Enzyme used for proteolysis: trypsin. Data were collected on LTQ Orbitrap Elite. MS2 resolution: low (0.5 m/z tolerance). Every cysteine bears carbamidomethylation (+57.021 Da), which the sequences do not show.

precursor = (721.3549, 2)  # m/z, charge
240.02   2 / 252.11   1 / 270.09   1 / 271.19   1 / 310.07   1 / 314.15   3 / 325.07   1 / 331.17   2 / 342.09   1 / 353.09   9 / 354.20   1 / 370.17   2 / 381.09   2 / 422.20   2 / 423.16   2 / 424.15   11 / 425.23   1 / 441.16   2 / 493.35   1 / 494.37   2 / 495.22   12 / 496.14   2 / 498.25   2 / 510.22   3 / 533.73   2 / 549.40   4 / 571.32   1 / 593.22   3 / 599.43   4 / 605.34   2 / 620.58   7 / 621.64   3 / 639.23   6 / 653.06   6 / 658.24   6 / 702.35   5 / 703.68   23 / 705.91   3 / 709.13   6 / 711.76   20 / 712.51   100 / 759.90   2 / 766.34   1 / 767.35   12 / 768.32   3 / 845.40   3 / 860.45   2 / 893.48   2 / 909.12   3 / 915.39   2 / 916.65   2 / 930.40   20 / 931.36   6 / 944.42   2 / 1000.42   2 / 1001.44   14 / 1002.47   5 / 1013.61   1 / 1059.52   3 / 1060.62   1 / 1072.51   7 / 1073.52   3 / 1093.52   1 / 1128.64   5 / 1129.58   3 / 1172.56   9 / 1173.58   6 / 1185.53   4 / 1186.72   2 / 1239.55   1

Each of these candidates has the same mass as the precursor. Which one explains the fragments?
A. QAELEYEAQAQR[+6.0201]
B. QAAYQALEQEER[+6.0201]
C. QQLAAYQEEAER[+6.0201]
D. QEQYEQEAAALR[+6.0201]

C
Per candidate, the matched b and y ions number 4 for A, 4 for B, 12 for C and 3 for D.

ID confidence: confident
Ions assigned:
712.51  precursor-H2O(2+)
930.40  y7
1001.44  y8
767.35  y6
495.22  b5-NH3
424.15  b4-NH3
353.09  b3-NH3
1072.51  y9
931.36  y7+i
639.23  y5
658.24  b6-NH3
1002.47  y8+i
1185.53  y10
593.22  y10(2+)
1073.52  y9+i
768.32  y6+i
510.22  y4
1186.72  y10+i
381.09  y3
915.39  b8-NH3
240.02  b2-NH3
496.14  b5-NH3+i
354.20  b3-NH3+i
425.23  b4-NH3+i